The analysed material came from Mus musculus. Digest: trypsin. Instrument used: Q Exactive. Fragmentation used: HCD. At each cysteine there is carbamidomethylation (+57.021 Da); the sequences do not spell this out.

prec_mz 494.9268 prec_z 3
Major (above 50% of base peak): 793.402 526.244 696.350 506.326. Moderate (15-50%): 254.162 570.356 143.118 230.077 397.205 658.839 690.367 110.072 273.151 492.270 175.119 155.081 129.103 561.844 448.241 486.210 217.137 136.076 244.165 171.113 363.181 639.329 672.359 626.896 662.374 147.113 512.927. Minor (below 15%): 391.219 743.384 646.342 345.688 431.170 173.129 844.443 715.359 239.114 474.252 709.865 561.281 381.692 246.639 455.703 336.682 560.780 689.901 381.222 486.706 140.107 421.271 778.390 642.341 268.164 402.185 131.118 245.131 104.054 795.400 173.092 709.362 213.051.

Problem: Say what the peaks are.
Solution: 104.054 immonium M, 110.072 immonium H, 136.076 immonium Y, 143.118 internal GI-28, 155.081 internal PG, 171.113 internal GI, 175.119 y1, 239.114 internal HT, 246.639 b4^2, 254.162 b2, 268.164 internal PGI, 336.682 b6-18^2, 345.688 b6^2, 363.181 y3, 391.219 b3, 397.205 y7^2, 492.270 b4, 526.244 y4, 639.329 y5, 662.374 a6, 672.359 b6-18, 690.367 b6, 696.350 y6, 793.402 y7, 844.443 b8

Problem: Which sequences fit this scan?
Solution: RPHTPTPGIYMGR
Probability correct: 0.99
Not ruled out: -

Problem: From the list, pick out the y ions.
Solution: y1, y3, y4, y5, y6 and y7.

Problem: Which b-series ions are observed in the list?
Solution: b2, b3, b4, b6 and b8.

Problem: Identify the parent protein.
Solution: Transformer-2 protein homolog beta (Tra2b, P62996), residues 198 to 210.

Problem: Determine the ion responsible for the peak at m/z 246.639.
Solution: The ion at m/z 246.639 is b4^2, corresponding to the first 4 residues (RPHT), charge 2+.